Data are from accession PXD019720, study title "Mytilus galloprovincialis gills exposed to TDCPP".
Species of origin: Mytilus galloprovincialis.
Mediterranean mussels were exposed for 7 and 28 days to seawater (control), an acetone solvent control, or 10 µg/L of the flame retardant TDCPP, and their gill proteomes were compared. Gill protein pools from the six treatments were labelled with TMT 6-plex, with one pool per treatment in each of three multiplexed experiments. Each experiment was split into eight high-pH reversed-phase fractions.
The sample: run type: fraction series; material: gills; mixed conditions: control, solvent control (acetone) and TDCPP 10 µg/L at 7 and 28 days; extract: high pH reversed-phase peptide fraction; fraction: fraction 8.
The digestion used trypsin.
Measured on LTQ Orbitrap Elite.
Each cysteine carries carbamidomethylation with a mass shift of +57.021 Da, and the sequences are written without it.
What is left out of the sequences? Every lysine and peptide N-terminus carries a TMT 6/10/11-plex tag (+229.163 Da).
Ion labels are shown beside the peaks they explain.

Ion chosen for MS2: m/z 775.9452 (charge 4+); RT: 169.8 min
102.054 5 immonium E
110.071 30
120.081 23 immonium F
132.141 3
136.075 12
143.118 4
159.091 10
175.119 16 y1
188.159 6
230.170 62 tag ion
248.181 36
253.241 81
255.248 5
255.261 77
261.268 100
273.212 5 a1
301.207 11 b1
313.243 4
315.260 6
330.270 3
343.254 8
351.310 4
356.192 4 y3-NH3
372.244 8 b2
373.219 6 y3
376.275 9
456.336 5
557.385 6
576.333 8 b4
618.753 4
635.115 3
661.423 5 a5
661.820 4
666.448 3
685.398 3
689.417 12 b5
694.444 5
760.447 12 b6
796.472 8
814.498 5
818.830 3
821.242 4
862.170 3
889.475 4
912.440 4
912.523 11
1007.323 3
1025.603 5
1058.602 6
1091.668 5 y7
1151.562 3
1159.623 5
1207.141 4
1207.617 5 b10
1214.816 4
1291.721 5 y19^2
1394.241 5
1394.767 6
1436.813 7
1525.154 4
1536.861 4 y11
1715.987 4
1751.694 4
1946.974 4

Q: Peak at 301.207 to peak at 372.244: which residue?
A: Spacing 71.037 -> alanine (A), residue mass 71.037.

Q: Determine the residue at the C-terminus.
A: Arginine, written R.

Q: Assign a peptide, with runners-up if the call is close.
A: AAFGLANEGFKTACITKLFPTR
Posterior probability: 99%

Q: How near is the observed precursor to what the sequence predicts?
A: m/z (calc) = 775.9451; error = +0.2 ppm.

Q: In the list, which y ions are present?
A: y1, y3, y7, y11 and y19.

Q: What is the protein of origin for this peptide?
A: Succinate dehydrogenase (Ubiquinone) flavoprotein subunit (MGAL_10B018239, A0A8B6D2H6), residues 79 to 100.

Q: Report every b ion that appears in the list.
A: b1, b2, b4, b5, b6 and b10.